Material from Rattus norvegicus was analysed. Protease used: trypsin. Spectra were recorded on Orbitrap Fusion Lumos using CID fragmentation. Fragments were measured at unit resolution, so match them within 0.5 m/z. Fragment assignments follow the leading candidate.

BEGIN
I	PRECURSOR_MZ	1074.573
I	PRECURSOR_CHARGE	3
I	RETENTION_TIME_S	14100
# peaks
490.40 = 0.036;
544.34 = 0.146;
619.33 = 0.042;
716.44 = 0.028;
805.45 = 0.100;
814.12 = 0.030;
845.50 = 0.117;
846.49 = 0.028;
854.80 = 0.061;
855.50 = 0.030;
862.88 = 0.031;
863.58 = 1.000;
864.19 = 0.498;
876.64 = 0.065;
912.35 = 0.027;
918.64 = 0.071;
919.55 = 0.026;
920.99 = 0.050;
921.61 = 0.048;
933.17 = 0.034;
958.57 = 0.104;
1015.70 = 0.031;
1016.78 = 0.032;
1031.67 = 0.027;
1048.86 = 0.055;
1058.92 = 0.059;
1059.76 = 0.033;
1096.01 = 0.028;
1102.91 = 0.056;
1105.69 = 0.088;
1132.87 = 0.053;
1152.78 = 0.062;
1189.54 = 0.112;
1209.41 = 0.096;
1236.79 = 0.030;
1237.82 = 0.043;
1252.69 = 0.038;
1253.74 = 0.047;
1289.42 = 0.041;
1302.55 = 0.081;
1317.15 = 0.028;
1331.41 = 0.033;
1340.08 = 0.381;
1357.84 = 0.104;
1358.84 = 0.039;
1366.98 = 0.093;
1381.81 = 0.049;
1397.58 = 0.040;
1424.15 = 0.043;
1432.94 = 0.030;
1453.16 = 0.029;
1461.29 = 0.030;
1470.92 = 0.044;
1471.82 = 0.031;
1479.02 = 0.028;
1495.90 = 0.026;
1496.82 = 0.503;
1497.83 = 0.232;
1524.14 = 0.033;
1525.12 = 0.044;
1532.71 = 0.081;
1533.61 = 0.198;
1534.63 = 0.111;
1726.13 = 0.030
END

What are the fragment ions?
490.40 = y2 +NK[TMT6plex], 619.33 = y3 +E, 805.45 = y5 +GE, 918.64 = y6 +L, 1031.67 = y7 +L, 1357.84 = y11, 1470.92 = y12 +L, 814.12 = y13²⁺ +R, 1726.13 = y14 +V, 863.58 = y14²⁺, 1132.87 = y18²⁺, 1253.74 = y20²⁺ +EL, 1289.42 = y21²⁺ +A, 1340.08 = y22²⁺ +T, 1461.29 = y24²⁺ +QD, 544.34 = b3 +[TMT6plex]-AQD, 716.44 = b5 +TA, 845.50 = b6 +E, 958.57 = b7 +L, 1105.69 = b8 +F, 1252.69 = b9 +F, 1381.81 = b10 +E, 1496.82 = b11 +D, 876.64 = b13²⁺ +VR, 933.17 = b14²⁺ +L, 1152.78 = b19²⁺, 1209.41 = b20²⁺ +L, 1237.82 = b21²⁺ +G, 1302.55 = b22²⁺ +E, 1366.98 = b23²⁺ +E, 1189.54 = y19²⁺ or y9, 846.49 = b6 M+1, 919.55 = y6 M+1, 1358.84 = y11 M+1, 1471.82 = y12 M+1, 1497.83 = b11 M+1

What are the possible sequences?
- [TMT6plex]-AQDTAELFFEDVRLPASALLGEENK[TMT6plex] - secure, 99%

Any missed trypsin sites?
The count is 1, after R13.

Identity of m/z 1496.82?
m/z 1496.82 is identified as b11, representing the first 11 residues (AQDTAELFFED), charge 1+.

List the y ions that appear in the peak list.
y2, y3, y5, y6, y7, y11, y12, y13, y14, y18, y20, y21, y22 and y24.

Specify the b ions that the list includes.
b3, b5, b6, b7, b8, b9, b10, b11, b13, b14, b19, b20, b21, b22 and b23.